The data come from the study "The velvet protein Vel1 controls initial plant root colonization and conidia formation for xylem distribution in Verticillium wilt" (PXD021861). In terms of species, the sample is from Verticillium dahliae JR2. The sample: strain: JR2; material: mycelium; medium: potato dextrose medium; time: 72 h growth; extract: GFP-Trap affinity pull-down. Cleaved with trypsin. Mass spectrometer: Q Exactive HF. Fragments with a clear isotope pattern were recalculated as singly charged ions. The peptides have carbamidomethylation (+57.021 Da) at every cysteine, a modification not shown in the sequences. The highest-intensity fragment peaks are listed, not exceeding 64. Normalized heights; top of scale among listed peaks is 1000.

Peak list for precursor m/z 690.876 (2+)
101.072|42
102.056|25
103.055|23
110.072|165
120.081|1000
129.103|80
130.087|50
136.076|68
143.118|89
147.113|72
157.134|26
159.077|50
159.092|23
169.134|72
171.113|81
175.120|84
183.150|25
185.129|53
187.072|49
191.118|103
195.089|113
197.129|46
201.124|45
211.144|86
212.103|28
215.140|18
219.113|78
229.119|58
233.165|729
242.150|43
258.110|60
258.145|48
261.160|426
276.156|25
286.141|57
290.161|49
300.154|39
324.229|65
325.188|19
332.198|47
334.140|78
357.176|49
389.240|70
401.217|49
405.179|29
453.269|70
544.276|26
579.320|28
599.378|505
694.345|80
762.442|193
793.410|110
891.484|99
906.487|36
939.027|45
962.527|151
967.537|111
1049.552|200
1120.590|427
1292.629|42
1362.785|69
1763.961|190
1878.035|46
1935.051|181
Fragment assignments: 147.113 y(1), 276.156 y(2), 389.240 y(3), 599.378 y(5), 762.442 y(6), 891.484 y(7), 962.527 y(8), 1049.552 y(9), 1120.590 y(10), 261.160 b(2), 332.198 b(3), 129.103 y(1)-H2O, 130.087 y(1)-NH3, 258.145 y(2)-H2O, 401.217 b(4)-H2O, 233.165 a(2), 157.134 int(LA-CO), 159.077 int(AS), 183.150 int(PL-CO), 185.129 int(LA), 211.144 int(PL), 324.229 int(PLL), 453.269 int(PLLE), 102.056 immonium E, 120.081 immonium F, 136.076 immonium Y
Rank 1: FLASAEYPLLEK
ID confidence: 99%
Mods: none; Calculated mass: 1379.7337 Da; Intensity explained: 65%; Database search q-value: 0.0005